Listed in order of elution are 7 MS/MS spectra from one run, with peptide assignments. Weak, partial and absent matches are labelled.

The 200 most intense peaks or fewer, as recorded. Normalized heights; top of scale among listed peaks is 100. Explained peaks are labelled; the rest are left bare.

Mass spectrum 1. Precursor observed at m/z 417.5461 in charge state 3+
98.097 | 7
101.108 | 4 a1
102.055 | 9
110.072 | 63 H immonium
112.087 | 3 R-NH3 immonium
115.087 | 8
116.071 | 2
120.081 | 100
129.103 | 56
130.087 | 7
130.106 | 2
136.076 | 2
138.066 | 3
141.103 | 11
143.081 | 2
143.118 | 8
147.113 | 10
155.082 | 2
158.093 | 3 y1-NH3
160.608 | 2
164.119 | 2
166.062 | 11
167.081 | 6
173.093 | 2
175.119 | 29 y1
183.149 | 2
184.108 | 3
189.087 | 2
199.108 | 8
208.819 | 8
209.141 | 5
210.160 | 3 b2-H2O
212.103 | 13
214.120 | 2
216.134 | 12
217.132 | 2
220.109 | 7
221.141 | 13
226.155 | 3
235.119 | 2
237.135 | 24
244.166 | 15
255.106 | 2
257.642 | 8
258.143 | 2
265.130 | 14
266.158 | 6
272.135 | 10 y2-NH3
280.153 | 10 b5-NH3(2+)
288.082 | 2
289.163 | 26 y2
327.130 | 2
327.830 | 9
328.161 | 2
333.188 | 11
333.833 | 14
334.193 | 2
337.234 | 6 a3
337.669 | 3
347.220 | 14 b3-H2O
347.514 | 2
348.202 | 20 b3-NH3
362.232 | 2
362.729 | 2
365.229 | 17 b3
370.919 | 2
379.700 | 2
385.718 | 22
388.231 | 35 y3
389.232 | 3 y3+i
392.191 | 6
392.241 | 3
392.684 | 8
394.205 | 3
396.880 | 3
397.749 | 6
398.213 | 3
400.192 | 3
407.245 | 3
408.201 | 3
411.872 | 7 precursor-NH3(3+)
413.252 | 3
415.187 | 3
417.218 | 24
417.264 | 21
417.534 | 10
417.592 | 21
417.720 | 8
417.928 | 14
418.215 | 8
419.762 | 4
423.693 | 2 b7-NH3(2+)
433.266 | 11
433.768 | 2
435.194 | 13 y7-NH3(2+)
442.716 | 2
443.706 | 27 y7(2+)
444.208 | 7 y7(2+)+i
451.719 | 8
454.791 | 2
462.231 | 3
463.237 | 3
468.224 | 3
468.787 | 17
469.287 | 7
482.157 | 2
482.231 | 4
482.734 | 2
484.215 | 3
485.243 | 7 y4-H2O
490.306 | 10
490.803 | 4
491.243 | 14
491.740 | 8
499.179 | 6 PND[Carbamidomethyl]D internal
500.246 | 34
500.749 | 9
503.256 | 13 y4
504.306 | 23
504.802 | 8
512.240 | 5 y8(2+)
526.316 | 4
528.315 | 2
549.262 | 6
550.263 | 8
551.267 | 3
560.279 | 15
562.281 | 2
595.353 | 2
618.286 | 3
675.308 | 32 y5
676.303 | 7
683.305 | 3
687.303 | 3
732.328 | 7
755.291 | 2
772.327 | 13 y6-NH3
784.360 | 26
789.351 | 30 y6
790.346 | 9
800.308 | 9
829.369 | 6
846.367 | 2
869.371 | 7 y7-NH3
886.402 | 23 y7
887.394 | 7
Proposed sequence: KVHPND[Carbamidomethyl]DVNR, 35%; alternatively KVHPNDD[Carbamidomethyl]VNR, 35%; alternatively something else, 30%

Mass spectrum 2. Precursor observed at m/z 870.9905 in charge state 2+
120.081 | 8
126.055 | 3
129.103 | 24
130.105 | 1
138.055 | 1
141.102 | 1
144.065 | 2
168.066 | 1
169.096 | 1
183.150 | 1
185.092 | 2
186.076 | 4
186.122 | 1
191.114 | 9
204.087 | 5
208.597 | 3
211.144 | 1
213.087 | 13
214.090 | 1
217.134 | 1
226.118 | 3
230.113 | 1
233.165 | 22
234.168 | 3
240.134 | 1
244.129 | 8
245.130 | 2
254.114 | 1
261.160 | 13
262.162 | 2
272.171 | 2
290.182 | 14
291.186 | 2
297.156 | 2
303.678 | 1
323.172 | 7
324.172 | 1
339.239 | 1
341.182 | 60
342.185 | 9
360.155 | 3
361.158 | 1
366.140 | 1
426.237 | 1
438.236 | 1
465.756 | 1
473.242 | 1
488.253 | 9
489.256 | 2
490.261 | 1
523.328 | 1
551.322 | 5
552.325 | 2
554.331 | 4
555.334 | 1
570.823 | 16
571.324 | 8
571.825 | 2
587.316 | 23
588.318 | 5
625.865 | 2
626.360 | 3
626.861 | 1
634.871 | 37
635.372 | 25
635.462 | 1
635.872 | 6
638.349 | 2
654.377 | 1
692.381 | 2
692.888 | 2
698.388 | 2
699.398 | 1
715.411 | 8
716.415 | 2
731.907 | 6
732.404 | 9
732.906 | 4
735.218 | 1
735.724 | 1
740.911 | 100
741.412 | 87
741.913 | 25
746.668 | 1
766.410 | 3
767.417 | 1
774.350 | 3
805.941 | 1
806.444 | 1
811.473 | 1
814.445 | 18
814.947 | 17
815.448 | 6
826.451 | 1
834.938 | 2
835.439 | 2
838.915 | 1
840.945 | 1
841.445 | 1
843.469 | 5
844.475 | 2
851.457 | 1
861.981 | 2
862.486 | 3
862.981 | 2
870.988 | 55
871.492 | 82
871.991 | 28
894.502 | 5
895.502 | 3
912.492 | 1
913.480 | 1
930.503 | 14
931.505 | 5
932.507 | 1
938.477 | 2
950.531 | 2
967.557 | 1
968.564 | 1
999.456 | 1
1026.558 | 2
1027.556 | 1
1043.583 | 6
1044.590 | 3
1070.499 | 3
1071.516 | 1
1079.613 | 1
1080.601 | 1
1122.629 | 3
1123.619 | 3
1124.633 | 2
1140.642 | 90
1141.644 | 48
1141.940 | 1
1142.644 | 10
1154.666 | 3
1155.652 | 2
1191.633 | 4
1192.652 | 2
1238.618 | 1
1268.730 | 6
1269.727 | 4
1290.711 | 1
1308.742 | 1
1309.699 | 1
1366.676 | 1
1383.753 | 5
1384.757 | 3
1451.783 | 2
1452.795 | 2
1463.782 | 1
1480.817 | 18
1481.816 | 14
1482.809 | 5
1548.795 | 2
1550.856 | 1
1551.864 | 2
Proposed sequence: unknown

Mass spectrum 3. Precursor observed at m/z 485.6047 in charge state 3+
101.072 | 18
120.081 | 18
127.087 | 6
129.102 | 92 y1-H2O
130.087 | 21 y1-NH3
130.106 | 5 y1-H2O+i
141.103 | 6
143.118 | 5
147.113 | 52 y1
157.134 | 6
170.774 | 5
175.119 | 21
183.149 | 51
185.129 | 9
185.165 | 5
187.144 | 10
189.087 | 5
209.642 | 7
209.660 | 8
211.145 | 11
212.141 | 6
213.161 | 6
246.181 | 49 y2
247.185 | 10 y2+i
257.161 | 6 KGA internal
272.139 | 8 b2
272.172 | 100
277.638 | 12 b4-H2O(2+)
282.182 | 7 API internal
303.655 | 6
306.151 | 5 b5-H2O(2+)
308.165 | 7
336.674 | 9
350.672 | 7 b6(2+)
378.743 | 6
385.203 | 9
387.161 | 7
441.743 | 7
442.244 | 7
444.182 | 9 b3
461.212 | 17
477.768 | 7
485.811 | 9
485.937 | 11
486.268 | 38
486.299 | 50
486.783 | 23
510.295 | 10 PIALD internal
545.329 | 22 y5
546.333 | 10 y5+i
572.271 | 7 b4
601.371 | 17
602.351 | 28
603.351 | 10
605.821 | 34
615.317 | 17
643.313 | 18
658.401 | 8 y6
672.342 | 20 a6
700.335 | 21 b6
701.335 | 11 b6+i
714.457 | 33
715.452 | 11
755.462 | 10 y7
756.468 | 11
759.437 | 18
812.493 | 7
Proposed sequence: RDD[Carbamidomethyl]KGAPIALDVK, 35%; alternatively RD[Carbamidomethyl]DKGAPIALDVK, 15%; alternatively RDDK[Carbamidomethyl]GAPIALDVK, 10%; alternatively [Carbamidomethyl]-RDDKGAPIALDVK, 5%; alternatively something else, 35%

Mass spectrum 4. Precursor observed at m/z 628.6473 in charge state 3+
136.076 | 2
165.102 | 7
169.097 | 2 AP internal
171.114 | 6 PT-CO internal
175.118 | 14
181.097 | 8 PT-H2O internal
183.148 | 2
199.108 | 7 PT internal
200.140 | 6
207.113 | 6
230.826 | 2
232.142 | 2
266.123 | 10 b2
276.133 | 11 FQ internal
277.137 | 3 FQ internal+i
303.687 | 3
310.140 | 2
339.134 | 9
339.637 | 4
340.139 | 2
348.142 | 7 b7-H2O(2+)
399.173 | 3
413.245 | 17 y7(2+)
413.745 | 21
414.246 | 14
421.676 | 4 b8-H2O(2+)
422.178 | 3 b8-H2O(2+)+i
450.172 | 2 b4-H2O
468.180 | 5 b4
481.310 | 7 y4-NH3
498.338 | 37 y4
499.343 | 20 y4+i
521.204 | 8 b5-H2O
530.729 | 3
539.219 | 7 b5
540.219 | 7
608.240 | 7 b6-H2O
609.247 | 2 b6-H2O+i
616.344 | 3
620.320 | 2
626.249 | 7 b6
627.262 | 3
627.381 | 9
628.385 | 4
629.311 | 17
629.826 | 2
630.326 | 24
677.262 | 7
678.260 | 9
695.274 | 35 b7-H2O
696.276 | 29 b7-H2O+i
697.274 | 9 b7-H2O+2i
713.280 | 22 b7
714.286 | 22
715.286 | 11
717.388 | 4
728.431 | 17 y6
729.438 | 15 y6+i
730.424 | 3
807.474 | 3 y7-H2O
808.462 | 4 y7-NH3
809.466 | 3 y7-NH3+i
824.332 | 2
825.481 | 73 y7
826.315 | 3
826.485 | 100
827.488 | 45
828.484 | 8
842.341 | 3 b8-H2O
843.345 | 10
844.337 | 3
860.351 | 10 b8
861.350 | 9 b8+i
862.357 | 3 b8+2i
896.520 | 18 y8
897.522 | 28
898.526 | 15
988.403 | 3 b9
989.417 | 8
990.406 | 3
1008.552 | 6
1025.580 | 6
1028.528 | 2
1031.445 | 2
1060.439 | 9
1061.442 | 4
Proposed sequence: HQDSASSFQAPTEPIVR[Methyl], 25%; alternatively something else, 75%

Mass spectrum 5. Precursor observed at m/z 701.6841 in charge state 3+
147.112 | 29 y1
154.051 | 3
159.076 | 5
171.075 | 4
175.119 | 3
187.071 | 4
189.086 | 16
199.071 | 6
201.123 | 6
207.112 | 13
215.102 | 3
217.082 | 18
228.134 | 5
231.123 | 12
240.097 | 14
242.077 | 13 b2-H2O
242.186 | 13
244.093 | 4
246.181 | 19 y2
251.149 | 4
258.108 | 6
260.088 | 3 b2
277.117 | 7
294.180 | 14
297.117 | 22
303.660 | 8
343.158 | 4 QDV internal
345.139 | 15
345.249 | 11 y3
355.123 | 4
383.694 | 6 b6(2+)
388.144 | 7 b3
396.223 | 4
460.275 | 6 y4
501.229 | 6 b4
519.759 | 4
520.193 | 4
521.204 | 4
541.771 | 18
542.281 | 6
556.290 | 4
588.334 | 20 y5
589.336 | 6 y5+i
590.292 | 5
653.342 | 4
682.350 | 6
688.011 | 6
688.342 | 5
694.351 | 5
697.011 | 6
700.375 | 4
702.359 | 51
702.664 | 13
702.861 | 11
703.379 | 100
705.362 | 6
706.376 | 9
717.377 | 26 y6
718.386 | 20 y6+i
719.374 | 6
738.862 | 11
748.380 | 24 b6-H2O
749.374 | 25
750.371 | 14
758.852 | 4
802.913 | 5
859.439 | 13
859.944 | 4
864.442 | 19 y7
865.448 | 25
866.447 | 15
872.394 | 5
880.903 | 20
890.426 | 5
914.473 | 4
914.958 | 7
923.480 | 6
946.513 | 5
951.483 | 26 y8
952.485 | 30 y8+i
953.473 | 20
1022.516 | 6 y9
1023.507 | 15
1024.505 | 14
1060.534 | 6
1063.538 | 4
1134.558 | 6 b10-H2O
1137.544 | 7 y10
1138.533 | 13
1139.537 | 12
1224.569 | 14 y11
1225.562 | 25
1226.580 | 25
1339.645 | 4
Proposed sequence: [Carbamyl]-SEQIKHISDASFEQDVVK, 60%; alternatively SEQIK[Carbamyl]HISDASFEQDVVK, 30%; alternatively something else, 10%

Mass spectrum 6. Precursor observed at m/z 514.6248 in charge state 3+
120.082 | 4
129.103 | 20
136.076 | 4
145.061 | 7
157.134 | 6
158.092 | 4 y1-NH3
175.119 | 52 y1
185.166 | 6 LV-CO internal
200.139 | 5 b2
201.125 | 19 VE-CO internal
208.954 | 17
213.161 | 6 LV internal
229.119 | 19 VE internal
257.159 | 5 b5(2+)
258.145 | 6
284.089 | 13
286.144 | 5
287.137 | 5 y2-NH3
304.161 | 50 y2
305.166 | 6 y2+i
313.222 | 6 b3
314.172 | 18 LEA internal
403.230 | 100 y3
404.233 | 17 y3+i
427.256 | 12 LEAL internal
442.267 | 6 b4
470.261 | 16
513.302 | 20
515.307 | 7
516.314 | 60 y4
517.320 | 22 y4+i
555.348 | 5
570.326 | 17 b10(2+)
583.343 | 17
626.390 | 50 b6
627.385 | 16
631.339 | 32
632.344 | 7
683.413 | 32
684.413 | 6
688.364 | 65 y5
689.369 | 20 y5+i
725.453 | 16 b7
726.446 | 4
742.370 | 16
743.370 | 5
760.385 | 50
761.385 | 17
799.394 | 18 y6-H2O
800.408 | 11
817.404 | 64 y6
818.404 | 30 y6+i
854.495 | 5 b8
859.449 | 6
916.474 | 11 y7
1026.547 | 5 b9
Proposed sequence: AKLEALVED[Carbamidomethyl]LVER, 65%; alternatively AKLEALVE[Carbamidomethyl]DLVER, 5%; alternatively something else, 30%

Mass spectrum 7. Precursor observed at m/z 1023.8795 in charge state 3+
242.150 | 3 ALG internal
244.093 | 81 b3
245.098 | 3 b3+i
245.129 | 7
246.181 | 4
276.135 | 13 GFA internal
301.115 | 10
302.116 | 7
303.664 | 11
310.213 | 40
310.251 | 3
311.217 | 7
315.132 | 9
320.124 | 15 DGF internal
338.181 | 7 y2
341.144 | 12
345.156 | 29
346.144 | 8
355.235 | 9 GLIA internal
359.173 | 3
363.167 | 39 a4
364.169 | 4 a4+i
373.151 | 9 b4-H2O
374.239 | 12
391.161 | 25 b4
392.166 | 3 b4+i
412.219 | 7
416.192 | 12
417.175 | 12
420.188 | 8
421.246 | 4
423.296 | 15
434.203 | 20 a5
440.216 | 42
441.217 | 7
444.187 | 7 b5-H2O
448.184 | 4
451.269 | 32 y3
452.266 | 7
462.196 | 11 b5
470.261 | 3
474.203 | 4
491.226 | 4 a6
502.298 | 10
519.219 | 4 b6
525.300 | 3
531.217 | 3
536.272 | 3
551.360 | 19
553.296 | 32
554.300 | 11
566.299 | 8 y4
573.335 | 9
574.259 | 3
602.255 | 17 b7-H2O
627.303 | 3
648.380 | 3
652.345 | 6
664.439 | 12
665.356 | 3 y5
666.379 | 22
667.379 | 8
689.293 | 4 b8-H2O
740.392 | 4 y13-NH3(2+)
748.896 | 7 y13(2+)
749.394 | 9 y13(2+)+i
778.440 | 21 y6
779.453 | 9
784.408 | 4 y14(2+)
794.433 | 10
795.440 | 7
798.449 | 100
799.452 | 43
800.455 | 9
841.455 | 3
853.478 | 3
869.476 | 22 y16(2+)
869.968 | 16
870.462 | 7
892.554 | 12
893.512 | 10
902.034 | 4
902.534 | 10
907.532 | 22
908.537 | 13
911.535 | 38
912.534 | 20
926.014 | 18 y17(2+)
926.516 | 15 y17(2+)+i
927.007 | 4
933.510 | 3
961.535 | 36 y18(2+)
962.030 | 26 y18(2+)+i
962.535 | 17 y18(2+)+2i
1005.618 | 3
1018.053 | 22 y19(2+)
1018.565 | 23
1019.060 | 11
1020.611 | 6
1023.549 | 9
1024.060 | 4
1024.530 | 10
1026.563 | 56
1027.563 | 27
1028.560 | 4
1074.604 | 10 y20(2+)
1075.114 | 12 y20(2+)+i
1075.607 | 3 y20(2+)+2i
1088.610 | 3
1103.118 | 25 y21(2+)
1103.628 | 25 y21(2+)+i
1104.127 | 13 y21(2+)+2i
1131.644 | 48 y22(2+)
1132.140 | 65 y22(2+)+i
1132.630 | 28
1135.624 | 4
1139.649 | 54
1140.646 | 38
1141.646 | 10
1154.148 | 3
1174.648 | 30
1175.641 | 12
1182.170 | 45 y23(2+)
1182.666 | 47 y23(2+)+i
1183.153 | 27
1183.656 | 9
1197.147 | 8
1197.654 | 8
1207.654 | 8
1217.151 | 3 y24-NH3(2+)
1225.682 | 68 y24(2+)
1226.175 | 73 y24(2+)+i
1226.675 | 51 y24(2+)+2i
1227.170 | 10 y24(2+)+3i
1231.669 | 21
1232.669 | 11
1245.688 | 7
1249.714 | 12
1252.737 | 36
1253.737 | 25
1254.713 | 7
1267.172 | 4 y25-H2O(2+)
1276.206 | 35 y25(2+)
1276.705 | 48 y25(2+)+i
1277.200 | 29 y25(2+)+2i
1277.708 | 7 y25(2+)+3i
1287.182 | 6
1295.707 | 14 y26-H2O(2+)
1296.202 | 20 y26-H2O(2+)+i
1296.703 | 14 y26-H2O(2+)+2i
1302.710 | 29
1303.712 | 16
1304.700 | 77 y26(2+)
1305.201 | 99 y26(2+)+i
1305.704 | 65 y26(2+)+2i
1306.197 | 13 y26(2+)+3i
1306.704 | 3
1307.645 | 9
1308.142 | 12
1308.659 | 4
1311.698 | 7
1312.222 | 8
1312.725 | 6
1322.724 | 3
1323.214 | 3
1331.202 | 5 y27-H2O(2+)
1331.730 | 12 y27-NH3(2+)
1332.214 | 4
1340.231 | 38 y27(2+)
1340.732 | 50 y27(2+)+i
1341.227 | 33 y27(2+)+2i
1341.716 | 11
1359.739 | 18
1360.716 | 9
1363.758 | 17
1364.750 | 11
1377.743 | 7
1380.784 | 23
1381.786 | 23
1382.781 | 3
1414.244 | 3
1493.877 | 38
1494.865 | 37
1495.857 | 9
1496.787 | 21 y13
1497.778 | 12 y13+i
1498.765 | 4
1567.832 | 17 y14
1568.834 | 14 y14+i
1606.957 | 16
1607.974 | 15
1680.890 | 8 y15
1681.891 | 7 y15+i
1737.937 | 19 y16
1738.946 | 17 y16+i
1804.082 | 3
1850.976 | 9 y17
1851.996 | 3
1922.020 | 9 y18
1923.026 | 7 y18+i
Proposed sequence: ADGFAGTSTGGLIALGLARGAPIAEIVDIYR, carrying an aluminium ion in place of three protons (+23.958 Da) at an undetermined site, 90%

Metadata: Taxon: Burkholderia sp. H5.7(2011). Experimental condition: strain: SRS-46; genome: SAMN08567954; material: cells; treatment: untreated (no uranium); dose: 0 µM uranium; time: 1 day; medium: 4 M medium with 0.04% yeast extract. Enzymatic digestion was performed using trypsin. Acquisition instrument: Q Exactive.